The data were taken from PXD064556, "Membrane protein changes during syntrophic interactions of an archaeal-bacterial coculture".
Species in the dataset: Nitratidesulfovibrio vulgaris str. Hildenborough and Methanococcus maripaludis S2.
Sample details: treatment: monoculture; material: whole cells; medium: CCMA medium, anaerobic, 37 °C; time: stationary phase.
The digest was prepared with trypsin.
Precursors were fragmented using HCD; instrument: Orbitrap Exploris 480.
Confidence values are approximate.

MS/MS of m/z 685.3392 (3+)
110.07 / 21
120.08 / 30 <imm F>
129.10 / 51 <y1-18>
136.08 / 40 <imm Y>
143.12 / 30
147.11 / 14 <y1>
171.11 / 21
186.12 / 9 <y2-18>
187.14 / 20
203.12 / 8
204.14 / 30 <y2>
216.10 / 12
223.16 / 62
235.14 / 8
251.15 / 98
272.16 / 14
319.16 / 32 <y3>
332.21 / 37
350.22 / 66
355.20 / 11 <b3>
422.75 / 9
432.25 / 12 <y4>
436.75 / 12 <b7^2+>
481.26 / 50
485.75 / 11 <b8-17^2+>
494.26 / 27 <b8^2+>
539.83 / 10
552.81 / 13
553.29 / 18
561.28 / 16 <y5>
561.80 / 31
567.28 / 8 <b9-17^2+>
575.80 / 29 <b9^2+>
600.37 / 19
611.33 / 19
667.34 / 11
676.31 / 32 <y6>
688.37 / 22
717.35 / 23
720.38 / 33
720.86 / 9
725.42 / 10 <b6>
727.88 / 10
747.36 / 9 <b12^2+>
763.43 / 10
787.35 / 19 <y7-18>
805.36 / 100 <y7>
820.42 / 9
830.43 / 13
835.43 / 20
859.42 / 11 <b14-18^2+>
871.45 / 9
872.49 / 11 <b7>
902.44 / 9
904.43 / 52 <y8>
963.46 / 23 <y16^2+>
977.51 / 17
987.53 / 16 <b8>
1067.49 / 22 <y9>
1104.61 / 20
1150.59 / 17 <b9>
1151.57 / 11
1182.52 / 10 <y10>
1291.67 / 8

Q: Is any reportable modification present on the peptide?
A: Modifications to report: none.

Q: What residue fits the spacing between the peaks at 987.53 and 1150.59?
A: The observed gap, 163.06, agrees with the residue mass of tyrosine (Y), 163.06.

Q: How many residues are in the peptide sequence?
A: Length: 17 residues.

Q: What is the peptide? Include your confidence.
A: KPEKLEFDYVEDEIDGK
ID confidence: high
Close rivals: none
Another precursor seems to contribute: AVTISQYGEPLMYPEKVK (3+), giving b2 171.11, b3 272.16, y5 600.37, y6 763.43, b8 820.42, y9 1104.61